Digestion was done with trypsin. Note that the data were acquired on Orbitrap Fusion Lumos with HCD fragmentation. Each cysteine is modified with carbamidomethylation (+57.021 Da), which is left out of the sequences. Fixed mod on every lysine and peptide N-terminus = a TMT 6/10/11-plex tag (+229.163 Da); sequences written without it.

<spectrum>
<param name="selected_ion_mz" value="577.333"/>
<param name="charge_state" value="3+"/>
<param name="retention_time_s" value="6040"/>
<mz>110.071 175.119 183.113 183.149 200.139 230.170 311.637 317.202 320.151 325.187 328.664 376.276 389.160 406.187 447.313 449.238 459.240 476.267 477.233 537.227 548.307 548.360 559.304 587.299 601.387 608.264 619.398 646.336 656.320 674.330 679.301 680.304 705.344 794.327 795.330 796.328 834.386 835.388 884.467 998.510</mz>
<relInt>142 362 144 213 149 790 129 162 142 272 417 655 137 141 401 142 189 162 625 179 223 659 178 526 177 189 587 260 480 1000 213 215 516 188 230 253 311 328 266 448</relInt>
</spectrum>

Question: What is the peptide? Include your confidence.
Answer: DNQSPINIATAK
How sure: 99%

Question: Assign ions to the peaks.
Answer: 230.170 is cleaved tag, 317.202 is a_1, 325.187 is int(PIN), 376.276 is y_1, 447.313 is y_2, 459.240 is b_2, 548.360 is y_3, 559.304 is a_3, 587.299 is b_3, 601.387 is y_4-H2O, 619.398 is y_4, 646.336 is a_4, 656.320 is b_4-H2O, 674.330 is b_4, 884.467 is b_6, 998.510 is b_7

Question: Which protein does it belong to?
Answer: Carbonic anhydrase 4 (CA4, A0A8D1G474), residues 49 to 60; the same sequence is also encoded elsewhere (other genes: 1).

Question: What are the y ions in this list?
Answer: y1, y2, y3 and y4.

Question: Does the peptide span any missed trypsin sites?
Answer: There are none.